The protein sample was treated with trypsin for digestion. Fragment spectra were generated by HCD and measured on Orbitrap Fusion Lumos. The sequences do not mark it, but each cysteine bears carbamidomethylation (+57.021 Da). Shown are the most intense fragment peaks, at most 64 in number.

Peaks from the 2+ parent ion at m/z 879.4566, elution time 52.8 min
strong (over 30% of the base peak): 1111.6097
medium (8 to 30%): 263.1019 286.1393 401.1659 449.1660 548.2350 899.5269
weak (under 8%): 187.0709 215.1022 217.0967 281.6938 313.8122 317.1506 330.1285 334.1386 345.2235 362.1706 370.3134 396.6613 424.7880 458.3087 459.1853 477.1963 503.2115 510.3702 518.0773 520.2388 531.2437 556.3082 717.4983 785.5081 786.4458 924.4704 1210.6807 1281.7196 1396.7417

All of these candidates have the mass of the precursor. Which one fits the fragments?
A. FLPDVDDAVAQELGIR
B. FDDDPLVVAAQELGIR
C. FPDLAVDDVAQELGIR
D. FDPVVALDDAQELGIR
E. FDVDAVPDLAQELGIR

It is E, FDVDAVPDLAQELGIR. The b and y ions that match come to 3 for A, 4 for B, 3 for C, 4 for D and 13 for E.

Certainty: 0.99
Peak labels:
- 345.2235: y3
- 458.3087: y4
- 786.4458: y7
- 899.5269: y8
- 1111.6097: y10
- 556.3082: y10++
- 1210.6807: y11
- 1281.7196: y12
- 1396.7417: y13
- 263.1019: b2
- 362.1706: b3
- 477.1963: b4
- 548.2350: b5
- 459.1853: b4-H2O
- 520.2388: a5
- 187.0709: int DA
- 215.1022: int DV
- 286.1393: int VDA
- 330.1285: int DVD
- 401.1659: int DVDA